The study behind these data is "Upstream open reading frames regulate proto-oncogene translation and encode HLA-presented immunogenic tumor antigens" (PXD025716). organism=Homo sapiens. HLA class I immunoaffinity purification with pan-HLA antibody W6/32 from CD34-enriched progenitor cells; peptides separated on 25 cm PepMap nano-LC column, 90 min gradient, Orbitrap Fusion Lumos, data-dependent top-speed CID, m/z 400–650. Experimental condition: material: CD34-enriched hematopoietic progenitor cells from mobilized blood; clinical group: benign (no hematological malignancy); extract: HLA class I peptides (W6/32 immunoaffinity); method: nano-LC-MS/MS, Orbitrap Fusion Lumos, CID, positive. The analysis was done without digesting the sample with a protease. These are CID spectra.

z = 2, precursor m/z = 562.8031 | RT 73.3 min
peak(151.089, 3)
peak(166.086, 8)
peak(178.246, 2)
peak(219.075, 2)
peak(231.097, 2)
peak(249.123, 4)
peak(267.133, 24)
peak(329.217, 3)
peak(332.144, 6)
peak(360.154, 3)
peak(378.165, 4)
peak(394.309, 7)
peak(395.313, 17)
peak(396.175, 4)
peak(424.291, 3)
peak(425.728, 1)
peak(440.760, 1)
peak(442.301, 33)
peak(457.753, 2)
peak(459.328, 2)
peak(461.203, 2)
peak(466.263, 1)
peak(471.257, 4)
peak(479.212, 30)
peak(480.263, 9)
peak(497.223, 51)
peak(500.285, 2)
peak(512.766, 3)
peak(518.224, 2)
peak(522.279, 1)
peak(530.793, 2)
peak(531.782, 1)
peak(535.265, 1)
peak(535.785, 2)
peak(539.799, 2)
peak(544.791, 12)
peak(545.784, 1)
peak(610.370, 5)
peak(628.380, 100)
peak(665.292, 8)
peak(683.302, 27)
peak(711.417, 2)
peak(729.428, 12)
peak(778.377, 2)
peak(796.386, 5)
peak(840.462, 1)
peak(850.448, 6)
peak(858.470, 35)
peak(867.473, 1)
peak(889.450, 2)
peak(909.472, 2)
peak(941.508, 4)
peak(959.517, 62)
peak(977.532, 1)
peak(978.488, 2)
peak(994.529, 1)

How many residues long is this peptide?
9 amino acid residues.

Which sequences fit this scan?
KSLLWTETF
Reliability: 99%
Close rivals: none

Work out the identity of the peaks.
y1 (166.09), int TE (231.10), y2-H2O (249.12), y2 (267.13), b3 (329.22), int TET (332.14), y3-H2O (378.17), y3 (396.18), b4-H2O (424.29), b4 (442.30), b8-H2O 2+ (471.26), y4-H2O (479.21), b8 2+ (480.26), y4 (497.22), int SLLW (500.29), int WTET (518.22), b5-H2O (610.37), b5 (628.38), y5-H2O (665.29), y5 (683.30), b6-H2O (711.42), b6 (729.43), y6-H2O (778.38), y6 (796.39), b7-H2O (840.46), b7 (858.47), y7 (909.47), b8-H2O (941.51), b8 (959.52), y8-H2O (978.49)

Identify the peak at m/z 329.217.
That's b3 at m/z 329.217, in other words the first 3 residues (KSL), charge 1+.

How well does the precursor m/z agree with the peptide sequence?
The calculated m/z is 562.8030, so the error is +0.3 ppm.

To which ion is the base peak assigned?
At m/z 628.380: b5, corresponding to the first 5 residues (KSLLW), charge 1+.